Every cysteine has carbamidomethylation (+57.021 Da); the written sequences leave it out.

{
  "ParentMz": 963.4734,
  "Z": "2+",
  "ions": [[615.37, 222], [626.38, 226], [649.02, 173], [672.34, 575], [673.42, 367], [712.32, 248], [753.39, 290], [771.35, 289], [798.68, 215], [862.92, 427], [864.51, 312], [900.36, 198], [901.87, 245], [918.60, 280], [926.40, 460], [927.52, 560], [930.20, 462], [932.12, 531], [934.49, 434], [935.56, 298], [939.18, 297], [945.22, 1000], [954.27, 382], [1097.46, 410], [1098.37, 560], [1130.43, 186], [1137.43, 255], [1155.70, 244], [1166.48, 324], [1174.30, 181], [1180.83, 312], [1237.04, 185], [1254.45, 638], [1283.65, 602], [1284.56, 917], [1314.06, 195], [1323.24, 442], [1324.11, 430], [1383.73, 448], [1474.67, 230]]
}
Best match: DGASGGVVSVYYVGPQGWK 0.90
PTMs: none
Elemental formula: C88H128N22O27
Calculated mass: 1924.9319 Da
Mass error: +0.2 ppm
Explained intensity: 32%
Bonds covered: 7 of 18
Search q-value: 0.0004
Protein match: Proteasome subunit beta (KP509_28G031800, A0A8T2RAY0)
Residues: 227-245
Taxon: Ceratopteris richardii
Peak assignments: y5 (615.37); y6 +G (672.34); y7 +V (771.35); y8 +Y (934.49); y9 +Y (1097.46); y11 +SV (1283.65); y15++ (798.68); b13 (1254.45); y7-H2O (753.39); b9-H2O (712.32); b12-H2O (1137.43); p-H2O++ (954.27); y8 iso1 (935.56)

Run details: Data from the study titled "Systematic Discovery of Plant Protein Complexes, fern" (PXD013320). The sample analysed here came from Ceratopteris richardii. Recorded for this sample: run type: fraction series; material: frond extract; extract: native extract, size exclusion chromatography. enzyme=trypsin. Which instrument? Orbitrap Fusion. Fragment m/z values are accurate only to about 0.5.